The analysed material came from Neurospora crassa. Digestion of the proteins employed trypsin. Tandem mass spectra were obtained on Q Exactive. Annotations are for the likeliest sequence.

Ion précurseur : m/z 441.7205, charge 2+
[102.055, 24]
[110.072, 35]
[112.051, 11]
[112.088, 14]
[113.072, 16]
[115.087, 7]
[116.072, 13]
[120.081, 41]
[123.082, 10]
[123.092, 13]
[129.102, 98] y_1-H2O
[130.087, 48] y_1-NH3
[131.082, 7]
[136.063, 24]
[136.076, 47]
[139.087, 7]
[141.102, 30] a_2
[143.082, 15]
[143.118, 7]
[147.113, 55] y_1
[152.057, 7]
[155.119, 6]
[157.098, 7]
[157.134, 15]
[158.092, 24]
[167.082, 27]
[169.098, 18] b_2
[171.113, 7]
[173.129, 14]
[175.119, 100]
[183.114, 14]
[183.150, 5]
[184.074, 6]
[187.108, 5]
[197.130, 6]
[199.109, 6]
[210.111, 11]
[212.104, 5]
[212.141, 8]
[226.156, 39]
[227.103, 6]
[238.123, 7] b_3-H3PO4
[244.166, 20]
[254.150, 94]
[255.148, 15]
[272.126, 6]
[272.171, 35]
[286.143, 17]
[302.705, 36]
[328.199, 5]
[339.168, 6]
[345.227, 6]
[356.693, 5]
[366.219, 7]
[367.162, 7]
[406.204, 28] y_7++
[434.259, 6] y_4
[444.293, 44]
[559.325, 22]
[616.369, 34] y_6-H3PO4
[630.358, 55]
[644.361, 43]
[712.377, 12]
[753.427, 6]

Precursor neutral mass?
881.426 Da, which is the difference m/z − 1.00728 multiplied by 2.

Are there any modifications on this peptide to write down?
Yes. Present: phosphorylation on S3.

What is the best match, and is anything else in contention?
APS(ph)LSSIK
P(correct): 0.95

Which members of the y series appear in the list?
y1, y4 and y7.

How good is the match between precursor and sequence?
The deviation from the calculated m/z of 441.7203 is +0.6 ppm.